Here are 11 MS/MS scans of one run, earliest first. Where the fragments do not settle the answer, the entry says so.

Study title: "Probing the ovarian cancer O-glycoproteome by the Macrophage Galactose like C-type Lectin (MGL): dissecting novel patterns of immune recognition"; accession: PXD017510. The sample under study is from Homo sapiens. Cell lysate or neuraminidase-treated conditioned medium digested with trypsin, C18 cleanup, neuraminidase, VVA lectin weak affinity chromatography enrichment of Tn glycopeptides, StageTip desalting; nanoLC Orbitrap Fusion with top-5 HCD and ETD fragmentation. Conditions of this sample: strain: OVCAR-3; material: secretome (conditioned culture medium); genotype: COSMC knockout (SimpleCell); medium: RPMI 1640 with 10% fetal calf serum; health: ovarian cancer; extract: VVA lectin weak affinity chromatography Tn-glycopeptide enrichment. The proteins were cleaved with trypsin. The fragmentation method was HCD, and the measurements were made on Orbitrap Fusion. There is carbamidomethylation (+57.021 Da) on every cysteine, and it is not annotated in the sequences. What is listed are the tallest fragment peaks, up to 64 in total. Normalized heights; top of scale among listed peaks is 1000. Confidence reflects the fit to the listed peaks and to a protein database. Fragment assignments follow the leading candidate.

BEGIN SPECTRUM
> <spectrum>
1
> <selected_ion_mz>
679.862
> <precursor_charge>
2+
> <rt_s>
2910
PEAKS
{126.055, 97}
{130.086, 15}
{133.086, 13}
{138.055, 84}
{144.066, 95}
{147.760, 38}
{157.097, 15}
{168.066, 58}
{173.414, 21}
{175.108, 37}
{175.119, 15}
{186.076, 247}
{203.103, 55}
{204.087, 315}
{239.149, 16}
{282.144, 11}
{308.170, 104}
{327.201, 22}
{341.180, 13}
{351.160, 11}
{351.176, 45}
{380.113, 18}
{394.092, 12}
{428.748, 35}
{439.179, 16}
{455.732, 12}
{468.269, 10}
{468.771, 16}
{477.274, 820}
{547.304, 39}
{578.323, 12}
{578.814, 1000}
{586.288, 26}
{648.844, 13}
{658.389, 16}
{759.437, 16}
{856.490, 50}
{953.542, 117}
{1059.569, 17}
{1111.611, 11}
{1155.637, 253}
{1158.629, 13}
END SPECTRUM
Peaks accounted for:
- 175.119: y1
- 658.389: y6
- 759.437: y7
- 856.490: y8
- 428.748: y8++
- 953.542: y9
- 477.274: y9++
- 203.103: b2
- 468.269: y9-H2O++
- 282.144: b3-H2O
- 175.108: a2
- 138.055: HexNAc fragment oxonium
- 144.066: HexNAc fragment oxonium
- 168.066: HexNAc-2H2O oxonium
- 186.076: HexNAc-H2O oxonium
- 204.087: HexNAc oxonium
- 578.323: Y0++
- 1155.637: Y0
Candidate sequences:
* TTPPTTATPIR and O-linked sugar of composition HexNAc1 (+203.079 Da), position not fixed by the fragments	very likely, 90%
Measured neutral mass: 1357.709 Da

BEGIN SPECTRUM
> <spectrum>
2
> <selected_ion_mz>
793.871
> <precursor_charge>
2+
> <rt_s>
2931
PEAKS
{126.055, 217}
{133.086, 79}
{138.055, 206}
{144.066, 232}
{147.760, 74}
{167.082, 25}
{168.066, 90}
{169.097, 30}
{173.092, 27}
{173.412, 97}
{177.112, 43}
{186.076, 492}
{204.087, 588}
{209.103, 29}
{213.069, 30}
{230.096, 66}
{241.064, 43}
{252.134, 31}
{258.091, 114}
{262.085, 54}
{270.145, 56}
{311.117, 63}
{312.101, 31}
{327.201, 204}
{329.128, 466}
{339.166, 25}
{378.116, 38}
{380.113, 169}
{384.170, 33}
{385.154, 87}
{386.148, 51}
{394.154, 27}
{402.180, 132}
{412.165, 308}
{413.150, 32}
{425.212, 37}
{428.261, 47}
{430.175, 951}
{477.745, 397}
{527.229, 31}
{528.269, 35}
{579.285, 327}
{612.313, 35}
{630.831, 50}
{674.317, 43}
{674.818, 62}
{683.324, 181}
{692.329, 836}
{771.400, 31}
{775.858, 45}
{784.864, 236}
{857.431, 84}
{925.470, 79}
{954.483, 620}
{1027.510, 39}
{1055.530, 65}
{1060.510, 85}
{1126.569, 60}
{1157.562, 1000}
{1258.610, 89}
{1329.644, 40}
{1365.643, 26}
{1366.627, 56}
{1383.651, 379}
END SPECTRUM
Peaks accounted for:
- 428.261: y4
- 857.431: y8
- 954.483: y9
- 477.745: y9++
- 1055.530: y10
- 528.269: y10++
- 1126.569: y11
- 612.313: y12++
- 258.091: b2
- 329.128: b3
- 430.175: b4
- 527.229: b5
- 311.117: b3-H2O
- 412.165: b4-H2O
- 230.096: a2
- 402.180: a4
- 138.055: HexNAc fragment oxonium
- 144.066: HexNAc fragment oxonium
- 168.066: HexNAc-2H2O oxonium
- 186.076: HexNAc-H2O oxonium
- 204.087: HexNAc oxonium
- 692.329: Y0++
- 1383.651: Y0
- 169.097: internal PA
- 173.092: internal AT
- 252.134: internal PAT-H2O
- 262.085: internal TC
- 270.145: internal PAT
- 386.148: internal CAPG
Candidate sequences:
* CPATPPTCAPGVR with O-linked sugar of composition HexNAc1 (+203.079 Da) (unlocalised)	very likely, 90%
Measured neutral mass: 1585.727 Da

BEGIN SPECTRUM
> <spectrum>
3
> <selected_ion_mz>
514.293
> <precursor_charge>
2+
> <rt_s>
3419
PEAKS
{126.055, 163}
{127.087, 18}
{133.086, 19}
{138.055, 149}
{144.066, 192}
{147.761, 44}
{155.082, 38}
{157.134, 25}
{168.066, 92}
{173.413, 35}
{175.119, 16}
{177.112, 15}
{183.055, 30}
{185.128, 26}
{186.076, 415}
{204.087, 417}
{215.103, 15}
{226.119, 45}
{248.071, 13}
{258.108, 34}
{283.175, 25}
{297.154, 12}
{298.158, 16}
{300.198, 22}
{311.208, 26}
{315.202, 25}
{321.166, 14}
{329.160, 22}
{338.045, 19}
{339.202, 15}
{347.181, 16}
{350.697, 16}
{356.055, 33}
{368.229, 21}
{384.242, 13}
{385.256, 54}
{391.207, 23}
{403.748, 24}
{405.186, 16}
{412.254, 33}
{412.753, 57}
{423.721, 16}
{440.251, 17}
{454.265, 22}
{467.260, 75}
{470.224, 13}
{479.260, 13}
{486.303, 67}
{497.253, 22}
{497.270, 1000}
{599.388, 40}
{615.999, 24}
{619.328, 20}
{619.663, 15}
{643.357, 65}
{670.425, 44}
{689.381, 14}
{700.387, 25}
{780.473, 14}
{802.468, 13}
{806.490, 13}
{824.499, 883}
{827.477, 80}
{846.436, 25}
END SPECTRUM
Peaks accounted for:
- 175.119: y1
- 385.256: y3
- 486.303: y4
- 599.388: y5
- 300.198: y5++
- 670.425: y6
- 384.242: y7++
- 155.082: b2
- 226.119: b3
- 339.202: b4
- 440.251: b5
- 368.229: y3-NH3
- 127.087: a2
- 311.208: a4
- 412.254: a5
- 138.055: HexNAc fragment oxonium
- 144.066: HexNAc fragment oxonium
- 168.066: HexNAc-2H2O oxonium
- 186.076: HexNAc-H2O oxonium
- 204.087: HexNAc oxonium
- 412.753: Y0++
- 824.499: Y0
- 157.134: internal AL-CO
- 185.128: internal AL
Candidate sequences:
* GPALT[+203.0794]PIR	very likely, 90%
Protein match: Lipolysis-stimulated lipoprotein receptor (LSR, Q86X29)
Organism: Homo sapiens
Measured neutral mass: 1026.571 Da
Residues whose order the peaks leave open: P6-I7

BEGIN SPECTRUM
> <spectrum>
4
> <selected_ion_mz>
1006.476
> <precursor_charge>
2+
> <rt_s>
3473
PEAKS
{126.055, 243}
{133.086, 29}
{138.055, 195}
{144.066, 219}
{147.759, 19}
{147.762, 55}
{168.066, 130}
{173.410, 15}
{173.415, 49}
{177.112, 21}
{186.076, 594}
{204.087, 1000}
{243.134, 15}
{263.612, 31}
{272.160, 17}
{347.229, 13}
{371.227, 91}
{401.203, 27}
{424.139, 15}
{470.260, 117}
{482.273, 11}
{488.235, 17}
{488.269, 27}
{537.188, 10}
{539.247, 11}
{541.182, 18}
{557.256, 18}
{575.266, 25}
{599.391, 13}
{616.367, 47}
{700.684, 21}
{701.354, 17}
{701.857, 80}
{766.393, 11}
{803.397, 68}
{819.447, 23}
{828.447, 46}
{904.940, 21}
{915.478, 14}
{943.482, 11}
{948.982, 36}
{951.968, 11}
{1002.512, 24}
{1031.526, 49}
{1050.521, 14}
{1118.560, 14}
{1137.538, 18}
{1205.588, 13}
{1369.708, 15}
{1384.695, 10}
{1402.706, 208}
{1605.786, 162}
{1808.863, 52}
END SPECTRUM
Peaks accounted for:
- 347.229: y3
- 616.367: y6
- 828.447: y8
- 915.478: y9
- 1002.512: y10
- 272.160: b3
- 401.203: b4
- 488.235: b5
- 575.266: b6
- 557.256: b6-H2O
- 138.055: HexNAc fragment oxonium
- 144.066: HexNAc fragment oxonium
- 168.066: HexNAc-2H2O oxonium
- 186.076: HexNAc-H2O oxonium
- 204.087: HexNAc oxonium
- 701.857: Y0++
- 803.397: Y1++
- 1402.706: Y0
- 1605.786: Y1
- 243.134: internal LE
- 470.260: internal PATLS
Candidate sequences:
* SALESSPDPATLSK with O-linked sugar of composition HexNAc3 (+609.238 Da) (unlocalised)	very likely, 90%
Measured neutral mass: 2010.937 Da

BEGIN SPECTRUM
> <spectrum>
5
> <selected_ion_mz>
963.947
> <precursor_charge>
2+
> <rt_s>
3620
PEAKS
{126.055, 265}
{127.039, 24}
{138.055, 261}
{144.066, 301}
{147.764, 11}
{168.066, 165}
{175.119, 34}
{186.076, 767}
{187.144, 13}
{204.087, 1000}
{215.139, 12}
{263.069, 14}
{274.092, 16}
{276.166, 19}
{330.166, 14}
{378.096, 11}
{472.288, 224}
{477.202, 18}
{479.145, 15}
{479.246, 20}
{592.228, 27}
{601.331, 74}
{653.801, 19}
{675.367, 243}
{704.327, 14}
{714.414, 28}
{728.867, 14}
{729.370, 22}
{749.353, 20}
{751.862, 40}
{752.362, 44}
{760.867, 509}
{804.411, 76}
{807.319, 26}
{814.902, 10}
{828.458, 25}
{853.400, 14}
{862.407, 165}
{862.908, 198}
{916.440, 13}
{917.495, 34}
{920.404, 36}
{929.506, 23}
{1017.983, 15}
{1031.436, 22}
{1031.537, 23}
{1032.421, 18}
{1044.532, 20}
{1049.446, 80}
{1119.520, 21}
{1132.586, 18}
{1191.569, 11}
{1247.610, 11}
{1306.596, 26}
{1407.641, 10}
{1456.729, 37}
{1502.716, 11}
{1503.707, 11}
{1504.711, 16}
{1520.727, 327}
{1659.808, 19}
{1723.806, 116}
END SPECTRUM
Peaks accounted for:
- 175.119: y1
- 276.166: y2
- 472.288: y4
- 601.331: y5
- 714.414: y6
- 828.458: y7
- 929.506: y8
- 1044.532: y9
- 1191.569: y10
- 1306.596: y11
- 653.801: y11++
- 1407.641: y12
- 704.327: y12++
- 215.139: b2
- 330.166: b3
- 477.202: b4
- 592.228: b5
- 807.319: b7
- 920.404: b8
- 1049.446: b9
- 1031.436: b9-H2O
- 1032.421: b9-NH3
- 187.144: a2
- 138.055: HexNAc fragment oxonium
- 144.066: HexNAc fragment oxonium
- 168.066: HexNAc-2H2O oxonium
- 186.076: HexNAc-H2O oxonium
- 204.087: HexNAc oxonium
- 760.867: Y0++
- 862.407: Y1++
- 1520.727: Y0
- 1723.806: Y1
- 263.069: internal DM[+15.9949]
- 378.096: internal DM[+15.9949]D
- 479.145: internal TDM[+15.9949]D
- 862.908: Y1++ 13C
Candidate sequences:
* ITDM[+15.9949]DTNLEPVTR with O-linked sugar of composition HexNAc2 (+406.159 Da); the site is not settled	very likely, 90%
Measured neutral mass: 1925.879 Da

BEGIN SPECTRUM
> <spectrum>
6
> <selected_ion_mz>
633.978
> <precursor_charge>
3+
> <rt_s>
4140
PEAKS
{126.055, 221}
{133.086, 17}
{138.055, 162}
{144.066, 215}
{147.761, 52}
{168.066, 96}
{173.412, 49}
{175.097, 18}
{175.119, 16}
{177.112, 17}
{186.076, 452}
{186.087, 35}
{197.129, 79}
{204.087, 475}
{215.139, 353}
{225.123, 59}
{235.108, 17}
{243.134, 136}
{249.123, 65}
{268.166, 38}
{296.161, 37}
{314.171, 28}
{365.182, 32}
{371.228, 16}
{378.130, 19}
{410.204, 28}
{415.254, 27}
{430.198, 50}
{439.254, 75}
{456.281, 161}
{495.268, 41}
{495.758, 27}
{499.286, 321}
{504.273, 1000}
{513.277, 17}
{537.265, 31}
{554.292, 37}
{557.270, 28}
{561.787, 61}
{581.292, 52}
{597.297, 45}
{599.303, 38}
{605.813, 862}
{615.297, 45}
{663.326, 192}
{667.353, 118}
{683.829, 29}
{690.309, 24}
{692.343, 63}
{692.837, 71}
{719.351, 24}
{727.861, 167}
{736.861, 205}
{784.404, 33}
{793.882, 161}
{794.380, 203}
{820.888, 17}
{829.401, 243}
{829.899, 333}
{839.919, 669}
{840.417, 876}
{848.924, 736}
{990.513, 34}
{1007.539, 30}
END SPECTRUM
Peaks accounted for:
- 175.119: y1
- 513.277: y5
- 667.353: y7
- 1007.539: y10
- 504.273: y10++
- 561.787: y11++
- 692.343: y13++
- 727.861: y14++
- 784.404: y15++
- 243.134: b2
- 314.171: b3
- 690.309: b6
- 495.268: y5-H2O
- 990.513: y10-NH3
- 495.758: y10-NH3++
- 683.829: y13-NH3++
- 719.351: y14-NH3++
- 225.123: b2-H2O
- 296.161: b3-H2O
- 410.204: b4-H2O
- 557.270: b5-H2O
- 215.139: a2
- 138.055: HexNAc fragment oxonium
- 144.066: HexNAc fragment oxonium
- 168.066: HexNAc-2H2O oxonium
- 186.076: HexNAc-H2O oxonium
- 204.087: HexNAc oxonium
- 848.924: Y0++
- 186.087: internal AN
Candidate sequences:
* ELANFDPSRPGPPSGR and O-linked sugar of composition HexNAc1 (+203.079 Da), position not fixed by the fragments	very likely, 90%
Measured neutral mass: 1898.912 Da

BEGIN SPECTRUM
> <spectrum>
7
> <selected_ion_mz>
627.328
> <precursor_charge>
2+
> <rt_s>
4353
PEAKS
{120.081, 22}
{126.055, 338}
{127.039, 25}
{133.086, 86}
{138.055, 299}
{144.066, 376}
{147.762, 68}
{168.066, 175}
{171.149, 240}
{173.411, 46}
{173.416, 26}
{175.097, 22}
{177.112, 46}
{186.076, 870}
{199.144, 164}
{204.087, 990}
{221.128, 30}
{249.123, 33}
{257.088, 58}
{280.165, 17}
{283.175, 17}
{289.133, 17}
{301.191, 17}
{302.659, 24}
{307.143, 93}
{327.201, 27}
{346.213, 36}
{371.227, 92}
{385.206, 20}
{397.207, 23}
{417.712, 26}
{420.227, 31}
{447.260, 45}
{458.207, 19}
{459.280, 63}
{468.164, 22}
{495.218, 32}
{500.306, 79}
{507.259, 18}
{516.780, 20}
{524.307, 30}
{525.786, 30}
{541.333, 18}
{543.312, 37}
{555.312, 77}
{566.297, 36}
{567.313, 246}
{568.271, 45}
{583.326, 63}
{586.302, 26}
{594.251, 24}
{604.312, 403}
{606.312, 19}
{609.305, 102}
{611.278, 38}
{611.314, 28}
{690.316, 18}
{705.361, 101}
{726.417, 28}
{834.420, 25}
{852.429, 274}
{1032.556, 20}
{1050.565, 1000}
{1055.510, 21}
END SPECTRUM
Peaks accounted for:
- 307.143: y2
- 420.227: y3
- 507.259: y4
- 604.312: y5
- 302.659: y5++
- 705.361: y6
- 852.429: y7
- 199.144: b2
- 346.213: b3
- 447.260: b4
- 289.133: y2-H2O
- 586.302: y5-H2O
- 834.420: y7-H2O
- 417.712: y7-H2O++
- 726.417: b7-H2O
- 171.149: a2
- 138.055: HexNAc fragment oxonium
- 144.066: HexNAc fragment oxonium
- 168.066: HexNAc-2H2O oxonium
- 186.076: HexNAc-H2O oxonium
- 204.087: HexNAc oxonium
- 525.786: Y0++
- 1050.565: Y0
- 221.128: internal FT-CO
- 249.123: internal FT
- 458.207: internal PSIC
- 120.081: immonium F
Candidate sequences:
* VVFTPSICK plus O-linked sugar of composition HexNAc1 (+203.079 Da), site not determined	very likely, 90%
Measured neutral mass: 1252.641 Da

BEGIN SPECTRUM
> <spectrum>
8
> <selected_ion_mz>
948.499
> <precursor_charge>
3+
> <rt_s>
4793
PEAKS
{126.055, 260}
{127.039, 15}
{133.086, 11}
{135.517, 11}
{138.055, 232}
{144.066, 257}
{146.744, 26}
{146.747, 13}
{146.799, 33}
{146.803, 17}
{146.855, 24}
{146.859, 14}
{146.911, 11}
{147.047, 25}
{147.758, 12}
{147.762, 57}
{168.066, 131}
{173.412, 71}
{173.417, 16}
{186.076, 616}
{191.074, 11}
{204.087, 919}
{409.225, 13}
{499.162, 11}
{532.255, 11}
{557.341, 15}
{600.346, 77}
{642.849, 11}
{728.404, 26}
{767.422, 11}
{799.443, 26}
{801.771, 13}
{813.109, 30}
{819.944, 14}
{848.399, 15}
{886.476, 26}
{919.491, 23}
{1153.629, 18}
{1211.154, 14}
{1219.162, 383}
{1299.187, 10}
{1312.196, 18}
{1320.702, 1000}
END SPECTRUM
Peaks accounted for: -
Candidate sequences: no confident match
Measured neutral mass: 2842.475 Da

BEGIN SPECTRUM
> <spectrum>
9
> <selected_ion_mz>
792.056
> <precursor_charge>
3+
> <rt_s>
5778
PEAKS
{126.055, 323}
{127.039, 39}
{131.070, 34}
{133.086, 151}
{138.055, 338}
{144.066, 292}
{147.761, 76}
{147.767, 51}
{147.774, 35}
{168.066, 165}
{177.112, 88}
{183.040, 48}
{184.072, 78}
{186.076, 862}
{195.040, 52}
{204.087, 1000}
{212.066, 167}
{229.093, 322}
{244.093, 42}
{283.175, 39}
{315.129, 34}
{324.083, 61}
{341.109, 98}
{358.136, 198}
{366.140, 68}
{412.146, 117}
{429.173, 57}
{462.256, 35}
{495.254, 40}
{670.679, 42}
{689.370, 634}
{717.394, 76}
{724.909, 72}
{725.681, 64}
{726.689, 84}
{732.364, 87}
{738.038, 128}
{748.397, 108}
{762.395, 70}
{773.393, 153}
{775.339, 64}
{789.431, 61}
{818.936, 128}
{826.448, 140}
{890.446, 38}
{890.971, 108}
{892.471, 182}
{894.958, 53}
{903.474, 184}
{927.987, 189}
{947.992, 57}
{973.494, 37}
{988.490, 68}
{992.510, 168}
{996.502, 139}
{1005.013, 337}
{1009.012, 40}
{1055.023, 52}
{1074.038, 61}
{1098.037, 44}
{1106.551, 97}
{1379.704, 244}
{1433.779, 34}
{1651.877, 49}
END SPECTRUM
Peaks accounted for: -
Candidate sequences: unassigned
Measured neutral mass: 2373.146 Da

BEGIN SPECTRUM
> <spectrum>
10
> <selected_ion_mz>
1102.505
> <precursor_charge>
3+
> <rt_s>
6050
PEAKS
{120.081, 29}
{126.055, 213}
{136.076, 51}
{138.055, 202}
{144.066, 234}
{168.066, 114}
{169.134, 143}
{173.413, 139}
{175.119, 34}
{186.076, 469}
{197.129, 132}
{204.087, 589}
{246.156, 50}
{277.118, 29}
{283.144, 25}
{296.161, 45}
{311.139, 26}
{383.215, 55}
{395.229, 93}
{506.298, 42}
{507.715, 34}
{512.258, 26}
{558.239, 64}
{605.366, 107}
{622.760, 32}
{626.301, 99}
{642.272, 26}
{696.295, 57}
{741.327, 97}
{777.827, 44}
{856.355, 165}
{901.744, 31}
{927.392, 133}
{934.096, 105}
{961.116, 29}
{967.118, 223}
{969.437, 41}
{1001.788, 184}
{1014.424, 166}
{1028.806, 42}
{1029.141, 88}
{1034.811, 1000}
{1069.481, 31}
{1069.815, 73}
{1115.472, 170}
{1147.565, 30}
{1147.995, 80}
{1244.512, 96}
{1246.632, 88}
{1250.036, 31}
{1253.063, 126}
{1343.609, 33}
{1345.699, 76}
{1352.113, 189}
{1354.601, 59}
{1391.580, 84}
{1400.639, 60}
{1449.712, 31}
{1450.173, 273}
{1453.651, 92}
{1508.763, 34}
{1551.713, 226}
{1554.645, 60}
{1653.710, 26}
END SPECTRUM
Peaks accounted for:
- 175.119: y1
- 246.156: y2
- 383.215: y3
- 512.258: y4
- 626.301: y5
- 741.327: y6
- 856.355: y7
- 927.392: y8
- 1014.424: y9
- 507.715: y9++
- 1115.472: y10
- 558.239: y10++
- 1244.512: y11
- 622.760: y11++
- 1391.580: y12
- 696.295: y12++
- 1554.645: y13
- 777.827: y13++
- 1653.710: y14
- 1147.995: y20++
- 1253.063: y22++
- 1352.113: y24++
- 901.744: y24+++
- 1400.639: y25++
- 934.096: y25+++
- 197.129: b2
- 395.229: b4
- 605.366: b6
- 1246.632: b12
- 1345.699: b13
- 1508.763: b14
- 1343.609: y24-NH3++
- 1354.601: b25-NH3++
- 169.134: a2
- 138.055: HexNAc fragment oxonium
- 144.066: HexNAc fragment oxonium
- 168.066: HexNAc-2H2O oxonium
- 186.076: HexNAc-H2O oxonium
- 204.087: HexNAc oxonium
- 967.118: Y0+++
- 1034.811: Y1+++
- 1450.173: Y0++
- 1551.713: Y1++
- 277.118: internal FE
- 283.144: internal YF-CO
- 296.161: internal PPT
- 311.139: internal YF
- 506.298: internal PPTPL
- 642.272: internal PTNDVD
- 120.081: immonium F
- 136.076: immonium Y
Candidate sequences:
* VPPTPLPTNDVDVYFETSADDNEHAR plus O-linked sugar of composition HexNAc2 (+406.159 Da), site not determined	very likely, 90%
Measured neutral mass: 3304.493 Da

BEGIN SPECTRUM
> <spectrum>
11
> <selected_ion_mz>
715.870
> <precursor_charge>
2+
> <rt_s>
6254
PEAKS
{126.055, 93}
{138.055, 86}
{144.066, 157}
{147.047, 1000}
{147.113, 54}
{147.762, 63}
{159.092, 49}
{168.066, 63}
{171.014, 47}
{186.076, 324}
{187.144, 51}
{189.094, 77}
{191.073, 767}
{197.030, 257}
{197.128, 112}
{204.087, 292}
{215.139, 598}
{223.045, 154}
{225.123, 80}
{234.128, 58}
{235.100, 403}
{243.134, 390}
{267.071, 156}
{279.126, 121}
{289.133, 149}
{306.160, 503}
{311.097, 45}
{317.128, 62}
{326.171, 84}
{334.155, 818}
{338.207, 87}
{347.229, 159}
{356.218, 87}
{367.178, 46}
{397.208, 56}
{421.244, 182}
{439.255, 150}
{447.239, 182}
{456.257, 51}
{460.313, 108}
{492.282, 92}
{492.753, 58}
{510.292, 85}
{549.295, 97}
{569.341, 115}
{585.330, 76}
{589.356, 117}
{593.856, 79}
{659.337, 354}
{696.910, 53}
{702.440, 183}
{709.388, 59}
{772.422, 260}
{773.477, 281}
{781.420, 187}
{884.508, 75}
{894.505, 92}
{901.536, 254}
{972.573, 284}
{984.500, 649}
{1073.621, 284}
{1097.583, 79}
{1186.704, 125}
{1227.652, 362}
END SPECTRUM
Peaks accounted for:
- 456.257: y4
- 569.341: y5
- 781.420: y7
- 894.505: y8
- 334.155: b2
- 447.239: b3
- 306.160: a2
- 138.055: HexNAc fragment oxonium
- 144.066: HexNAc fragment oxonium
- 168.066: HexNAc-2H2O oxonium
- 186.076: HexNAc-H2O oxonium
- 204.087: HexNAc oxonium
- 1227.652: Y0
- 326.171: internal LPD
- 439.255: internal LPDL
- 159.092: immonium W
Candidate sequences:
* WFLPDLPPS[+203.0794]R	very likely, 90%
Protein match: Latent-transforming growth factor beta-binding protein 3 (LTBP3, Q9NS15)
Organism: Homo sapiens
Measured neutral mass: 1429.725 Da
Residues whose order the peaks leave open: W1-F2, P4-D5, P7-R10